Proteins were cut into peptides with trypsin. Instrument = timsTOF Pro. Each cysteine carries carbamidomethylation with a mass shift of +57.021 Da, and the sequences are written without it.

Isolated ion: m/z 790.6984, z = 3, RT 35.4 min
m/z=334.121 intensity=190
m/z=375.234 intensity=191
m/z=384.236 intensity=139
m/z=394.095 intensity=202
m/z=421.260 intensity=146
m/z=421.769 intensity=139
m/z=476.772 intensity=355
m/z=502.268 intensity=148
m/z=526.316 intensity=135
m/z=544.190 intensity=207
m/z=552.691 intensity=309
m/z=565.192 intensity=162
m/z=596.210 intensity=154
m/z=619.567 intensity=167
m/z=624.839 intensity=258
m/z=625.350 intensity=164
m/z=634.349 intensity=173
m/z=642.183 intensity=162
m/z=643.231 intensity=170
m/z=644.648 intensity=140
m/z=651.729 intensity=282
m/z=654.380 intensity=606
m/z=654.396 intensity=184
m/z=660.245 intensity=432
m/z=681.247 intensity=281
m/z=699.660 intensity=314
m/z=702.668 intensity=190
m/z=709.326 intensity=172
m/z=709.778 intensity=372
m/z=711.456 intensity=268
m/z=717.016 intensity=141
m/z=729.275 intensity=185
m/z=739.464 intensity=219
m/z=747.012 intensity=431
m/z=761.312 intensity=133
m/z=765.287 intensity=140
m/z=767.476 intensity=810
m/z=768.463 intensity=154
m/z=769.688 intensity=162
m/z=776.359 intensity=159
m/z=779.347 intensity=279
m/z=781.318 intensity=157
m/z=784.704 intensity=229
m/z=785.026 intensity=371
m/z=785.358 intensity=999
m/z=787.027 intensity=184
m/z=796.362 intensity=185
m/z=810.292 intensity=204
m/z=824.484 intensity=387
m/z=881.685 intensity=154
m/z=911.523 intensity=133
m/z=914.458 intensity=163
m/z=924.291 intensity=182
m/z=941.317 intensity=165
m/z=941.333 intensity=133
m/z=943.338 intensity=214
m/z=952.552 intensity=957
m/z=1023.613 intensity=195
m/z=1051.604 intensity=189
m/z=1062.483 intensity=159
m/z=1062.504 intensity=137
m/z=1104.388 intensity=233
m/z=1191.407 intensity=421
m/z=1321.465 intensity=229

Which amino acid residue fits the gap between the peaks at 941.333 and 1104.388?
The observed gap, 163.055, agrees with the residue mass of tyrosine (Y), 163.063.

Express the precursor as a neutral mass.
The value is 2369.073 Da, the product of (m/z − 1.00728) and 3.

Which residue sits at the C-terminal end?
It is asparagine (N).

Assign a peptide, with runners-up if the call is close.
1. IRPISSIGQVQSYMEHHCNN, probability 99%

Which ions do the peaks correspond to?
{"375.23": "b7-H2O++", "384.24": "b7++", "476.77": "b9++", "526.32": "b10++", "544.19": "y4+", "552.69": "y8++", "596.21": "y9++", "625.35": "b12-NH3++", "651.73": "y10-NH3++", "654.40": "b6+", "660.25": "y10++", "681.25": "y5+", "709.78": "y11++", "765.29": "y12-NH3++", "767.48": "b7+", "784.70": "prec-H2O+++", "785.03": "prec-NH3+++", "785.36": "prec-NH3+++ iso1", "810.29": "y6+", "824.48": "b8+", "924.29": "y7-NH3+", "941.33": "y7+", "952.55": "b9+", "1051.60": "b10+", "1062.50": "b18++", "1104.39": "y8+", "1191.41": "y9+"}

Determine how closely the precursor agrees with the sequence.
Calculated m/z: 790.7074; error: -11.4 ppm.